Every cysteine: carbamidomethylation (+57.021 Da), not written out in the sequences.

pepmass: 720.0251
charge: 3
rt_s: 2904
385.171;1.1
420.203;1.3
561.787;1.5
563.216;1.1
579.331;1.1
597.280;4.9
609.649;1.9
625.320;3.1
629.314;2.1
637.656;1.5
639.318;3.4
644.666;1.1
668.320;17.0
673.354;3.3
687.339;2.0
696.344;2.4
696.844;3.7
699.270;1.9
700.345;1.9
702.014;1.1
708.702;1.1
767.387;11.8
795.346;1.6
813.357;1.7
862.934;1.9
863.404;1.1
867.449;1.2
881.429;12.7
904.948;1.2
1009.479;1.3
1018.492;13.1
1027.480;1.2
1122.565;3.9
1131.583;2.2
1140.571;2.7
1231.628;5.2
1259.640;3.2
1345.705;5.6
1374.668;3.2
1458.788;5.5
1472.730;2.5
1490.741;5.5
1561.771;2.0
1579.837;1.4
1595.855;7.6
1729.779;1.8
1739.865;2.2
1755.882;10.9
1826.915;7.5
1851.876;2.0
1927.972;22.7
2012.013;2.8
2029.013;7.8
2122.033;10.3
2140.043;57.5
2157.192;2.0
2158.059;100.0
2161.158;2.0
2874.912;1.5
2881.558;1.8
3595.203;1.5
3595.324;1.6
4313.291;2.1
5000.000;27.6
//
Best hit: ETTACHLLTIHNVAYQMR, probability 99%
Error: +3.5 ppm
Explained intensity: 65%
Bonds covered: 14 of 17
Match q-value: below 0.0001
Peak annotations:
2158.059 prec
1927.972 y16
668.320 y5
1018.492 y8
881.429 y7
767.387 y6
1755.882 y14
2029.013 y17
1595.855 y13
1826.915 y15
1345.705 y11
1458.788 y12
1490.741 b13
597.280 y4
1122.565 b10-H2O
696.844 b12++ isotope
639.318 b11++
673.354 y11++
1140.571 b10
1472.730 b13-H2O
696.344 b12++
1131.583 y9
687.339 b12-H2O++
1561.771 b14
862.934 b15++
813.357 b7
795.346 b7-H2O
561.787 b10-H2O++
1009.479 b9-H2O
904.948 y15-H2O++
1027.480 b9
385.171 b4-H2O
563.216 b5

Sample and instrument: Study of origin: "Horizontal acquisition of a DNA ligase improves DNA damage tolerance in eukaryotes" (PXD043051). The sample under study is from Adineta vaga. Sample conditions: material: whole animal soluble protein extract. Digested with trypsin. Acquisition instrument: timsTOF Pro.